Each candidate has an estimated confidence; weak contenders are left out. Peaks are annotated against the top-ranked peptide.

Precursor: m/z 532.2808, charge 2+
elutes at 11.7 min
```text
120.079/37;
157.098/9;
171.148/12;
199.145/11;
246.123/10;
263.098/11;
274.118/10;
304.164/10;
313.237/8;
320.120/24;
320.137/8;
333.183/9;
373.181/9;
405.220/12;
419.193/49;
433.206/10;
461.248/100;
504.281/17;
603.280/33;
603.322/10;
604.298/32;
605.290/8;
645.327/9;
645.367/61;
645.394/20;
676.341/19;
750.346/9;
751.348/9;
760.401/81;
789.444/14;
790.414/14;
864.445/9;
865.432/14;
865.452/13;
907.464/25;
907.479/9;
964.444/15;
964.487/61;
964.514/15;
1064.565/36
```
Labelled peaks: 333.183 [y3 +ASR] | 461.248 [y5 +GA] | 645.367 [y7 +IA] | 760.401 [y8 +D] | 907.464 [y9 +F] | 964.487 [y10 +G] | 157.098 [b2 +VG] | 304.164 [b3 +F] | 419.193 [b4 +D] | 603.322 [b6 +IA] | 433.206 [GFDI internal] | 120.079 [imm. F]
ID: VGFDIAGAASR [0.99]
Mass error: +1.2 ppm; Backbone bonds with an ion: 6 of 10; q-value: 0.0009; Observed mass: 1062.547 Da; Order taken from the database: I5-A6, G7-A8, A9-R11

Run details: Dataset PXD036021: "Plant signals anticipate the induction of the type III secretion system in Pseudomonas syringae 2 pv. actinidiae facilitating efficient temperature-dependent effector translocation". Sample species: Pseudomonas syringae. Protease: trypsin. The experiment used TripleTOF 5600 as its mass spectrometer.